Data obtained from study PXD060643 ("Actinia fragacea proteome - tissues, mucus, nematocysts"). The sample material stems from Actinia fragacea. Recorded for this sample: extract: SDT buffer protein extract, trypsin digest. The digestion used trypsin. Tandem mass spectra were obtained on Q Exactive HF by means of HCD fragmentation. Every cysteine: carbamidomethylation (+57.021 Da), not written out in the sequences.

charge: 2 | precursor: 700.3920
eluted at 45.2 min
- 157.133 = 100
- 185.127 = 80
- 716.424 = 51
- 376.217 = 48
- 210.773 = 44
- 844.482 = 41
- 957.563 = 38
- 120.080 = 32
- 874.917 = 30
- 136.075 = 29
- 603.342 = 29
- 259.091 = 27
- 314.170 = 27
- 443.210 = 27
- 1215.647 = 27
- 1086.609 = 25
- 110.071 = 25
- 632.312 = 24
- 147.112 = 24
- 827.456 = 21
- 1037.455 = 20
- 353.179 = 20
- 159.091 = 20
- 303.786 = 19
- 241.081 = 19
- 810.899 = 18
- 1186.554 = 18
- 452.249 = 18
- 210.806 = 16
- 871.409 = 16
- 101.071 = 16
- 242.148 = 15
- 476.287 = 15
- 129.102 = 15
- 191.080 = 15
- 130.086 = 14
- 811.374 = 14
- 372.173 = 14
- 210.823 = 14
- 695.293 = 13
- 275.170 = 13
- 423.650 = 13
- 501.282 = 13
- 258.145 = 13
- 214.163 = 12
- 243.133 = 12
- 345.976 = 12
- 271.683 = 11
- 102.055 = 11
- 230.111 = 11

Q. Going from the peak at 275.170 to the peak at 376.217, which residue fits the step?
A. Between the peaks lies a gap of 101.047, matching threonine (T), for which the residue mass is 101.048.

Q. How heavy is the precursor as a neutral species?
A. Taking the proton mass 1.00728 off the m/z and then multiplying by 2 gives 1398.769 Da.

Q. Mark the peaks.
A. 157.133: a2, 185.127: b2, 716.424: y6, 376.217: y3, 844.482: y7, 957.563: y8, 603.342: y5, 259.091: int(EE), 314.170: b3, 443.210: b4, 1215.647: y10, 1086.609: y9, 147.112: y1, 827.456: y7-NH3, 241.081: int(EE-H2O), 101.071: immonium Q, 242.148: int(LQ), 129.102: y1-H2O, 130.086: y1-NH3, 372.173: int(LEE), 275.170: y2, 258.145: y2-NH3, 243.133: int(LE), 102.055: immonium E, 230.111: int(TQ)

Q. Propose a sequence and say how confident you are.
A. ALEELQLQVTQK
Posterior probability: 0.99

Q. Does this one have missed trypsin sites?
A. No missed sites.

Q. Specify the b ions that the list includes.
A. b2, b3 and b4.